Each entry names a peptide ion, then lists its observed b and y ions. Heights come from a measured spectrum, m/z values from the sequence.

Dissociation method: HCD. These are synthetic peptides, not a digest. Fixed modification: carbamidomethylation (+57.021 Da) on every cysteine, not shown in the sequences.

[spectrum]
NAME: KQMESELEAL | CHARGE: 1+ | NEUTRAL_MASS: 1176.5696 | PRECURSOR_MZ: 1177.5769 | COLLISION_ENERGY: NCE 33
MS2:
132.102 5 (y1)
257.161 33 (b2)
388.201 37 (b3)
445.266 10 (y4)
517.244 53 (b4)
604.276 35 (b5)
733.319 88 (b6)
846.403 100 (b7)
975.445 97 (b8)
1046.482 70 (b9)

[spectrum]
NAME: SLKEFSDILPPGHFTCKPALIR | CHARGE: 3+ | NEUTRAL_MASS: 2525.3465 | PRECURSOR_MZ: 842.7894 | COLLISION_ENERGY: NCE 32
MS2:
175.119 6 (y1)
201.123 4 (b2)
329.218 3 (b3)
458.261 15 (b4)
569.377 7 (y5)
605.329 5 (b5)
621.842 3 (y10++)
650.353 2 (y11++)
692.361 2 (b6)
698.880 10 (y12++)
747.406 100 (y13++)
803.948 8 (y14++)
807.388 5 (b7)
857.503 3 (y7)
860.490 2 (y15++)
918.003 3 (y16++)
920.472 3 (b8)
958.550 9 (y8)
961.519 7 (y17++)
1033.556 4 (b9)
1035.054 6 (y18++)
1099.575 7 (y19++)
1105.619 8 (y9)
1242.678 3 (y10)
1396.752 9 (y12)
1493.805 14 (y13)

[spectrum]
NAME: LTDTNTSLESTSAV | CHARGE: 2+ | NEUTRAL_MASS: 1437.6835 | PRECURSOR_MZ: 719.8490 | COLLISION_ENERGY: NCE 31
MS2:
118.086 59 (y1)
189.123 100 (y2)
215.139 75 (b2)
276.155 32 (y3)
330.166 37 (b3)
377.203 19 (y4)
431.214 32 (b4)
545.257 29 (b5)
593.278 9 (y6)
646.304 40 (b6)
733.336 38 (b7)
846.420 42 (b8)
975.463 52 (b9)
1062.495 14 (b10)

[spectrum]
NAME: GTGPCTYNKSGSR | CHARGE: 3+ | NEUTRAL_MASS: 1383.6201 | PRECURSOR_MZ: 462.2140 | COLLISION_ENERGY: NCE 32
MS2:
136.073 18 (immonium Y)
159.076 32 (b2)
175.119 11 (y1)
319.172 20 (y3)
406.204 100 (y4)
406.206 100 (y7++)
456.730 50 (y8++)
534.299 19 (y5)
536.746 72 (y9++)
585.272 64 (y10++)
613.783 83 (y11++)
648.342 26 (y6)
811.406 25 (y7)
912.453 29 (y8)
1072.484 19 (y9)

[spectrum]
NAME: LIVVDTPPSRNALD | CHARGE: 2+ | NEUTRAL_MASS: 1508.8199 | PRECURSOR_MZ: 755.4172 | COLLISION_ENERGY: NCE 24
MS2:
134.045 1 (y1)
227.175 84 (b2)
247.129 12 (y2)
318.166 1 (y3)
326.244 73 (b3)
425.312 20 (b4)
432.209 1 (y4)
435.227 12 (y8++)
485.751 3 (y9++)
539.816 1 (b10++)
540.339 16 (b5)
588.310 3 (y5)
592.799 4 (y11++)
596.838 9 (b11++)
632.356 43 (b12++)
641.387 33 (b6)
642.333 10 (y12++)
675.342 1 (y6)
688.898 13 (b13++)
698.875 1 (y13++)
738.440 2 (b7)
772.395 11 (y7)
869.448 100 (y8)
922.524 1 (b9)
970.495 27 (y9)
1078.625 2 (b10)
1085.522 39 (y10)
1184.591 30 (y11)
1192.668 1 (b11)
1263.706 8 (b12)
1283.659 18 (y12)

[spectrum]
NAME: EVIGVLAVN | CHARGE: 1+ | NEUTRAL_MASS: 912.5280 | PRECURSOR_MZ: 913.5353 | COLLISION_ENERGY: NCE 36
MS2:
133.061 18 (y1)
229.118 69 (b2)
232.129 20 (y2)
303.166 2 (y3)
342.202 22 (b3)
399.224 100 (b4)
416.250 2 (y4)
498.292 32 (b5)
611.376 9 (b6)
682.413 4 (b7)

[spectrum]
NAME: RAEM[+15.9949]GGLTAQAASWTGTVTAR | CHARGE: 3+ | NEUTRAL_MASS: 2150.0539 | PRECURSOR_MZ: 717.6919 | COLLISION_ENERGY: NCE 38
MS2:
175.119 95 (y1)
281.126 23 (b5++)
416.703 33 (b8++)
551.769 35 (b11++)
604.341 57 (y6)
618.266 26 (b6)
705.389 100 (y7)
731.350 31 (b7)
832.398 44 (b8)
891.468 58 (y8)
903.435 45 (b9)
978.500 96 (y9)
1031.494 30 (b10)
1049.537 31 (y10)
1120.575 27 (y11)